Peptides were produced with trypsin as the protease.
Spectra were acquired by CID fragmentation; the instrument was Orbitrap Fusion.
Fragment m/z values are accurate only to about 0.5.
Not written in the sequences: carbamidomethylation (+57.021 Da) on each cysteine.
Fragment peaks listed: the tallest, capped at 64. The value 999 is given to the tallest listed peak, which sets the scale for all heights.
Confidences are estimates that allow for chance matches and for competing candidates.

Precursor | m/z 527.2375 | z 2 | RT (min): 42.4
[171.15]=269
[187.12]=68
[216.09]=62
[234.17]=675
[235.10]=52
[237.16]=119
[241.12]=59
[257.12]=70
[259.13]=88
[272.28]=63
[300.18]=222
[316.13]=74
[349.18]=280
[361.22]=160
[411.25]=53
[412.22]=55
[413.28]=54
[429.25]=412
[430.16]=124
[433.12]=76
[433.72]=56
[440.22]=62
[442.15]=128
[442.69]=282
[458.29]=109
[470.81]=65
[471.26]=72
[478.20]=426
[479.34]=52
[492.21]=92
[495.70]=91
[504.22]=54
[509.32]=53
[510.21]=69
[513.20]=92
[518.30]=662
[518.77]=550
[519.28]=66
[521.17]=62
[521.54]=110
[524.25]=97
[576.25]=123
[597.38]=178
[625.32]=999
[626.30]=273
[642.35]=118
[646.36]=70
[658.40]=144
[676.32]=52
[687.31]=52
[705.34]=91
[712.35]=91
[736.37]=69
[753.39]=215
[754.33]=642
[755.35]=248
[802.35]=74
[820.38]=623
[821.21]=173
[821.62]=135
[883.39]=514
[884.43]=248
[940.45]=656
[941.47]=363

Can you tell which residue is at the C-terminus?
Lysine, K.

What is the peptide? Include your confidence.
{"LGEEFEDSK": "firm, 99%"}

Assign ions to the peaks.
b2: 171.15
y2-H2O: 216.09
y2: 234.17
a3: 272.28
b3: 300.18
y3: 349.18
b4-H2O: 411.25
b4-NH3: 412.22
b4: 429.25
b4 isotope: 430.16
y7++: 442.69
y8++: 470.81
y4: 478.20
y4 isotope: 479.34
precursor-H2O++: 518.30
b5: 576.25
y5: 625.32
y5 isotope: 626.30
b6-H2O: 687.31
b6: 705.34
y6-H2O: 736.37
y6: 754.33
y6 isotope: 755.35
b7-H2O: 802.35
b7: 820.38
b7 isotope: 821.21
y7: 883.39
y7 isotope: 884.43
y8: 940.45
y8 isotope: 941.47